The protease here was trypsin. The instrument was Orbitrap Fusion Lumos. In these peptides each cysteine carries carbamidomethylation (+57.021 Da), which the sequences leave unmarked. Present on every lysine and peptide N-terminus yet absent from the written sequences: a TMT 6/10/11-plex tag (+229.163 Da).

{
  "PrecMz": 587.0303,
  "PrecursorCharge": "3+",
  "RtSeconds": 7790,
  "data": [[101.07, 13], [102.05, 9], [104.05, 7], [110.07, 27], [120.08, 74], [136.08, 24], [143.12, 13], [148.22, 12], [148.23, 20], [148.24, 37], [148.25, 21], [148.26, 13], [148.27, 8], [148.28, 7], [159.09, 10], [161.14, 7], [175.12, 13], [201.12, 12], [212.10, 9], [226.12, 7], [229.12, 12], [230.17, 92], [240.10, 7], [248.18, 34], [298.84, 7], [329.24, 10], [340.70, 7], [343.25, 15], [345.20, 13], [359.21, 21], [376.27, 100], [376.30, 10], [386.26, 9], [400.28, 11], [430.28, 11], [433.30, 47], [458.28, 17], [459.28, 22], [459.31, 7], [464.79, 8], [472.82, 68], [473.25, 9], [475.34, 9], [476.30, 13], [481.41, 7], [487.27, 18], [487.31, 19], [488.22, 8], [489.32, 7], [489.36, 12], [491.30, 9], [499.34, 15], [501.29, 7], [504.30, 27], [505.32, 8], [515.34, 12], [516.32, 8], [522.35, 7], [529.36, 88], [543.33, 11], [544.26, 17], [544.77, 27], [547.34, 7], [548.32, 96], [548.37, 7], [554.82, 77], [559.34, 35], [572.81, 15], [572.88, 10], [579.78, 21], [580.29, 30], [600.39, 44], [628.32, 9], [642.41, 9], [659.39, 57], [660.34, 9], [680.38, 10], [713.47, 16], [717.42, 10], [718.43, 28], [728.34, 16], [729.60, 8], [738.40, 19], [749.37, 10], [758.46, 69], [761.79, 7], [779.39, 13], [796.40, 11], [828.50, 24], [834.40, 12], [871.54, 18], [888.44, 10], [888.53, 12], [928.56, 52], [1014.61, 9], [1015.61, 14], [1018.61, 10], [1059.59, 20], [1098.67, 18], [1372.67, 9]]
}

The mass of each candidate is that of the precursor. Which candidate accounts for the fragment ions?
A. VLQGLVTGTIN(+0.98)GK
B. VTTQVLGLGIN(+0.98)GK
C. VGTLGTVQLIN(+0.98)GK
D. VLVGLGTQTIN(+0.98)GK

Select B (VTTQVLGLGIN(+0.98)GK).

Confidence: 99%
Assignments:
- 101.07: imm Q
- 230.17: tag ion
- 329.24: b1
- 376.27: y1
- 430.28: b2
- 433.30: y2
- 548.32: y3
- 659.39: b4
- 718.43: y5
- 758.46: b5
- 871.54: b6
- 888.53: y7
- 928.56: b7
- 1098.67: b9